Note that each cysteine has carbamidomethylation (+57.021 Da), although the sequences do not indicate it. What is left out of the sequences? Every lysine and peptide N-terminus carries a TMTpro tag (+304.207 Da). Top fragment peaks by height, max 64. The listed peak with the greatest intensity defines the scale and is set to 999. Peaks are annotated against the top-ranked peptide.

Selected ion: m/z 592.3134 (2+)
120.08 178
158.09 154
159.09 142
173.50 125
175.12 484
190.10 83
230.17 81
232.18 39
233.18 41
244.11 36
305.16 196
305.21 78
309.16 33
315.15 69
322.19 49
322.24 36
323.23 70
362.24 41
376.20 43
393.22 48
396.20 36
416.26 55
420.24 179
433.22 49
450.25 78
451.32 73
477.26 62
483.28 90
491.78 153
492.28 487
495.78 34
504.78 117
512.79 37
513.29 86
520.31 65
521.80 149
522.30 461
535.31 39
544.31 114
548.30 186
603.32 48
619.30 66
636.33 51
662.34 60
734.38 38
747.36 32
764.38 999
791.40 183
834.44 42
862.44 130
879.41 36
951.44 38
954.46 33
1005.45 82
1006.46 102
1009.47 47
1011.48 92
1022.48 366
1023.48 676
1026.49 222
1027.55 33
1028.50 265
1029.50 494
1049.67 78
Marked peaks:
m/z 175.12: y1 +R
m/z 322.19: y2 +F
m/z 393.22: y3 +A
m/z 450.25: y4 +G
m/z 636.33: y5 +W
m/z 764.38: y7 +GA
m/z 420.24: b1 +D
m/z 477.26: b2 +G
m/z 548.30: b3 +A
m/z 734.38: b4 +W
m/z 791.40: b5 +G
m/z 862.44: b6 +A
m/z 158.09: y1-NH3
m/z 305.16: y2-NH3
m/z 376.20: y3-NH3
m/z 433.22: y4-NH3
m/z 619.30: y5-NH3
m/z 747.36: y7-NH3
m/z 520.31: a3
m/z 834.44: a6
m/z 315.15: int(GAW)
m/z 120.08: imm(F)
m/z 159.09: imm(W)
m/z 305.21: cleaved tag
Putative peptide: DGAWGAFR 0.99
Monoisotopic mass: 1182.6106 Da
Error: +1.4 ppm
Explained intensity: 41%
Bond coverage: 7 of 7
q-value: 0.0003
From protein: Fatty acid synthase (Fasn, P12785)
Residues: 1501-1508
Residues the ladder does not order: none

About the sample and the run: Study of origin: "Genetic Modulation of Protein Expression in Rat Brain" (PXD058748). The sample was prepared from Rattus norvegicus. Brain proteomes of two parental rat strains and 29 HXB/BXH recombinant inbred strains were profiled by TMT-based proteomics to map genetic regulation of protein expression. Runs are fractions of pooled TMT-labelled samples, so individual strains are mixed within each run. The sample: material: whole brain. Proteolysis was carried out with trypsin. Acquisition details: instrument Orbitrap Fusion, fragmentation HCD.